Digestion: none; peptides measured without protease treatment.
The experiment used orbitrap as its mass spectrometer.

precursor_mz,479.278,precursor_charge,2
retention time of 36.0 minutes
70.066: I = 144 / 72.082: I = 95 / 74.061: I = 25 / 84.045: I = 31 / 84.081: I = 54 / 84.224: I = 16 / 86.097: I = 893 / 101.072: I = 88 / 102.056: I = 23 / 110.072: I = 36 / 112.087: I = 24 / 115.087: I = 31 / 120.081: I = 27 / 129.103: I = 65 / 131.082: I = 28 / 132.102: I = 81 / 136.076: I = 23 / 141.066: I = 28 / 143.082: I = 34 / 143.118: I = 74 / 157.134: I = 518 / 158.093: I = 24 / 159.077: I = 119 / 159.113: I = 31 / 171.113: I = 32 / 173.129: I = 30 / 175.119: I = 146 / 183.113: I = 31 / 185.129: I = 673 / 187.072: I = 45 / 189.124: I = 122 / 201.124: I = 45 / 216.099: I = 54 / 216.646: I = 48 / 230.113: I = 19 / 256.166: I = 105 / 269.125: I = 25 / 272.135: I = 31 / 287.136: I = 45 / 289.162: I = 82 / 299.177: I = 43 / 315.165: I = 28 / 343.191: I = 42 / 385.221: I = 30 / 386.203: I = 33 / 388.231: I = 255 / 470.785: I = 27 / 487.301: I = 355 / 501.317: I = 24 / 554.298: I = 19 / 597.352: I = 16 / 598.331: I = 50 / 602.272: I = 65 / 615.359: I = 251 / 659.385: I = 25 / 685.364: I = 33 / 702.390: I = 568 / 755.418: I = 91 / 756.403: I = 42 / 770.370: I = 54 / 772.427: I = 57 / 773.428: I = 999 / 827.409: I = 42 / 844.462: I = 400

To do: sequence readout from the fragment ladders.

The precursor m/z of 479.278 at charge 2+ translates to a neutral mass of 956.541 Da.

y ladder, starting at 19.018 for water plus a proton, read from the C-terminus:
y1 175.119: +156.101 = R
y2 289.162: +114.043 = N
y3 388.231: +99.069 = V
y4 487.301: +99.070 = V
y5 615.359: +128.058 = Q
y6 702.390: +87.031 = S
y7 773.428: +71.038 = A
y8 844.462: +71.034 = A
MH+ exceeds the last y ion by 113.09, corresponding to L/I

b ladder, read from the N-terminal end, beginning with a proton (1.007):
b2 185.129: +184.122 = a mass that would fit A + L/I
b3 256.166: +71.037 = A

The matching peptide is LAASQVVNR; 956.540 Da is its calculated mass. These steps cannot tell L from I.

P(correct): 99%
Ion assignments:
y1	175.12
y2	289.16
y3	388.23
y4	487.30
y5	615.36
y6	702.39
y7	773.43
y8	844.46
b2	185.13
b3	256.17
y1-NH3	158.09
y2-NH3	272.14
y5-NH3	598.33
y6-NH3	685.36
y7-H2O	755.42
y7-NH3	756.40
a2	157.13
internal AA-CO	115.09
internal AS-CO	131.08
internal AS-H2O	141.07
internal AA	143.08
internal AS	159.08
internal SQ	216.10
internal AAS	230.11
internal ASQ-H2O	269.13
internal ASQ	287.14
internal SQV	315.17
internal ASQV	386.20
immonium V	72.08
immonium Q-NH3	84.05
immonium L/I	86.10
immonium Q	101.07
immonium R-NH3	112.09